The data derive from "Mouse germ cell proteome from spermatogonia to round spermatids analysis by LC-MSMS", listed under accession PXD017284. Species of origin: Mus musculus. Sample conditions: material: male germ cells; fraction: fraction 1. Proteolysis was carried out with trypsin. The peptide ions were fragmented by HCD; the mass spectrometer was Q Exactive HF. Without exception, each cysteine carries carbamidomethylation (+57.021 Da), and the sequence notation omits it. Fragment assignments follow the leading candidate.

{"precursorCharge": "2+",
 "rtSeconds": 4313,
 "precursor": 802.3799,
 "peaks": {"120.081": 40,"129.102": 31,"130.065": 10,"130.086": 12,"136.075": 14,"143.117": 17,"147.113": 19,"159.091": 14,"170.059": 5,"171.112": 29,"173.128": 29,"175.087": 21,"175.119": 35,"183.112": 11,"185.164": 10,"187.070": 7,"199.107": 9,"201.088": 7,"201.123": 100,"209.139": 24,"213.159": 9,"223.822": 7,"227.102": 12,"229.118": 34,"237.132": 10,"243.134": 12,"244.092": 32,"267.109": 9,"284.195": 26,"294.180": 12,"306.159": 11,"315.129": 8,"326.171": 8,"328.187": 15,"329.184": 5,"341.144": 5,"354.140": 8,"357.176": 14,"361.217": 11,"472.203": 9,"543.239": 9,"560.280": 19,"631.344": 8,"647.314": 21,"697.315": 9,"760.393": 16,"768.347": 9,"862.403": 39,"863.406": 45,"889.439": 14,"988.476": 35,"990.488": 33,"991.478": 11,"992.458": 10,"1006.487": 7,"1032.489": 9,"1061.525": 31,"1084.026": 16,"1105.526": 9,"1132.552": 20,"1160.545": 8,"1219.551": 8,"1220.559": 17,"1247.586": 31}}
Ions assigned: 201.12 (a2); 120.08 (imm(F)); 229.12 (b2); 990.49 (y8); 1061.53 (y9); 129.10 (y1-H2O); 1247.59 (y11); 647.31 (y5); 1132.55 (y10); 147.11 (y1); 560.28 (y4); 760.39 (y6); 357.18 (b3); 889.44 (y7); 294.18 (y2); 130.09 (y1-NH3); 472.20 (b4); 697.32 (b7-H2O); 543.24 (b5); 315.13 (int. QDA); 354.14 (int. SHE); 329.18 (a3)
Candidates:
1. DLQDAATELSHEFK, probability 99%
Calculated mass: 1602.7526 Da | Bonds covered: 11 of 13 | Precursor neutral mass: 1602.745 Da | Order not fixed by the main ion series: D1-L2, H11-E12